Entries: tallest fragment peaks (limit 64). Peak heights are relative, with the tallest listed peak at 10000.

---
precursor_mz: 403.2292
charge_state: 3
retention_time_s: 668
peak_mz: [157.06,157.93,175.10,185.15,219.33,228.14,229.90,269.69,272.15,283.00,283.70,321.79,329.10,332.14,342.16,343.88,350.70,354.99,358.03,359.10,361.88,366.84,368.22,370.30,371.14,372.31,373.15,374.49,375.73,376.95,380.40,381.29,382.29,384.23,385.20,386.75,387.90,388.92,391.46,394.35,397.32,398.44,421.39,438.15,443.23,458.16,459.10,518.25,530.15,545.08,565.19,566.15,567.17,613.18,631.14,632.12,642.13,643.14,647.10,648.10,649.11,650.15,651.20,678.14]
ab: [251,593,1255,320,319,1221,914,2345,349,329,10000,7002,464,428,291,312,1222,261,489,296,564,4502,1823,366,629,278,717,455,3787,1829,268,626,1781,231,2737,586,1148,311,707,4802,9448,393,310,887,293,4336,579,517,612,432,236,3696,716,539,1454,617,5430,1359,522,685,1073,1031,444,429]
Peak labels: 175.10 y1 | 458.16 y4 | 229.90 y4^2 | 545.08 y5 | 642.13 y6 | 321.79 y6^2 | 438.15 b2 | 566.15 b3 | 283.70 b3^2 | 375.73 b5^2 | 366.84 b5-18^2 or b1 | 397.32 parent-18^3 | 459.10 y4 13C | 567.17 b3 13C | 643.14 y6 13C
Putative IDs:
1) [TMT6plex]-HAQPSPVSR (98%)
PTMs: a TMT 6/10/11-plex tag on the N-terminus
Formula: C49[13C]4H87N16[15N]O15
Theoretical neutral mass: 1206.6672 Da
Share of listed intensity explained: 59%
Cleavages seen: 5 of 8
From protein: PDZ domain-containing protein 2 (Pdzd2, E9Q1M1)
Protein positions: 2415-2423
Order not shown by the fragments: H1-A2, P6-S8

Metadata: Material from Mus musculus was analysed. The protein sample was treated with trypsin for digestion. Tandem mass spectra were obtained by CID. Fragment masses are of low resolution, good to about 0.5 m/z.